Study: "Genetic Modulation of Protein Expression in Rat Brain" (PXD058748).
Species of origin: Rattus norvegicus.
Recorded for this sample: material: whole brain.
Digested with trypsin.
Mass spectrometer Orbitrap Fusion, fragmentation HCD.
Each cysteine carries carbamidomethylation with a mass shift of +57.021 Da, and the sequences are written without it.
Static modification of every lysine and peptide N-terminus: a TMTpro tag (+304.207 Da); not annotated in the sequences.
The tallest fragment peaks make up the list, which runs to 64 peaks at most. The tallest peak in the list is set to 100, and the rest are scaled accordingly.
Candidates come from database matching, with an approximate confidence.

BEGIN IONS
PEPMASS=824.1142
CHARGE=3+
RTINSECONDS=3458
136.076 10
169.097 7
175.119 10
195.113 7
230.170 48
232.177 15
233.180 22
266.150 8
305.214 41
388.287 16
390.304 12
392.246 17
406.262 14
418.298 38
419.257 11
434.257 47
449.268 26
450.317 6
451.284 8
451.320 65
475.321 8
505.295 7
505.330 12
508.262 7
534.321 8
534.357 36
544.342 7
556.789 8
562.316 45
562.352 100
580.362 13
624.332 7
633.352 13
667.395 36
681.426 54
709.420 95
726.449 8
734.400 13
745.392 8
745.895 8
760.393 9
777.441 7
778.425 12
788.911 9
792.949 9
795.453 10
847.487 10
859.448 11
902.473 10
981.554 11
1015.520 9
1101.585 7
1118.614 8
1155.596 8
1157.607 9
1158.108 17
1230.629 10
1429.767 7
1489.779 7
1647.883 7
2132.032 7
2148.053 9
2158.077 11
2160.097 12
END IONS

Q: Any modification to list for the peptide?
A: None.

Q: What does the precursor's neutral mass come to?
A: 2469.321 Da; that is (m/z − 1.00728) times 3.

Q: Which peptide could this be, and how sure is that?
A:
1) EAQTLRDELESVQSEK (confidence 0.99)

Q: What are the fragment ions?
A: 305.214 is tag ion, 406.262 is a1, 434.257 is b1, 451.320 is y1, 505.295 is b2, 562.352 is y2-H2O, 580.362 is y2, 624.332 is b8^2, 633.352 is b3, 667.395 is y3, 734.400 is b4, 745.392 is b10^2, 745.895 is b10^2 M+1, 777.441 is y4-H2O, 778.425 is y4-NH3, 788.911 is b11^2, 795.453 is y4, 847.487 is b5, 902.473 is b13^2, 981.554 is y6, 1101.585 is b7-NH3, 1118.614 is b7, 1230.629 is b8-NH3, 1489.779 is b10

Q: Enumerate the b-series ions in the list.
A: b1, b2, b3, b4, b5, b7, b8, b10, b11 and b13.